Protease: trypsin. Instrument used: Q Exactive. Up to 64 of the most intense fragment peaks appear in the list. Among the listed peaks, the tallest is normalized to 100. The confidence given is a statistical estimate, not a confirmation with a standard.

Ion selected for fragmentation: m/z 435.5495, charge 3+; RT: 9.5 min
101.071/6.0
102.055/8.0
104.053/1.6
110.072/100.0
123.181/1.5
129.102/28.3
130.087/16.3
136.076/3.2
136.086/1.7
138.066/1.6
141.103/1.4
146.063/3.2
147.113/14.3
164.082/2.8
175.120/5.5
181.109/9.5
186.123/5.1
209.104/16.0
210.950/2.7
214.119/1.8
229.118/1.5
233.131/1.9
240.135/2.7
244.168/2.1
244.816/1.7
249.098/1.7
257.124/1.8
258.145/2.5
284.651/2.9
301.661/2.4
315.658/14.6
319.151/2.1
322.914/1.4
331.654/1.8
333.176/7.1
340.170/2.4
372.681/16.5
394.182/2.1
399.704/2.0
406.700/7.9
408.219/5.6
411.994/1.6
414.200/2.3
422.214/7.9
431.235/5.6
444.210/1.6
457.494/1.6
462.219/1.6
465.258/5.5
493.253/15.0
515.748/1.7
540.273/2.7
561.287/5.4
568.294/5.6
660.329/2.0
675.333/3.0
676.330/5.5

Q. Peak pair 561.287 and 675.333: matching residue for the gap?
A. The distance between the peaks is 114.046, which fits the residue mass of asparagine (N), 114.043.

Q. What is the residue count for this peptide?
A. Length: 12 residues.

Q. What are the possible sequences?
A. HAQGVHNVEGEK
Est. probability: 0.99
Alternative assignments: none in contention

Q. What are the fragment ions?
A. 101.071 (Imm-Q), 102.055 (Imm-E), 110.072 (Imm-H), 129.102 (y1-H2O), 130.087 (y1-NH3), 147.113 (y1), 181.109 (a2), 186.123 (internal NV-CO), 209.104 (b2), 214.119 (internal NV), 229.118 (internal VE), 257.124 (internal AQG), 258.145 (y2-H2O), 315.658 (b6^2+), 319.151 (b3-H2O), 333.176 (y3), 372.681 (b7^2+), 394.182 (b4), 406.700 (y7^2+), 422.214 (b8^2+), 444.210 (y4-H2O), 462.219 (y4), 465.258 (a5), 493.253 (b5), 561.287 (y5), 675.333 (y6)

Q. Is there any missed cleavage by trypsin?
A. No, none.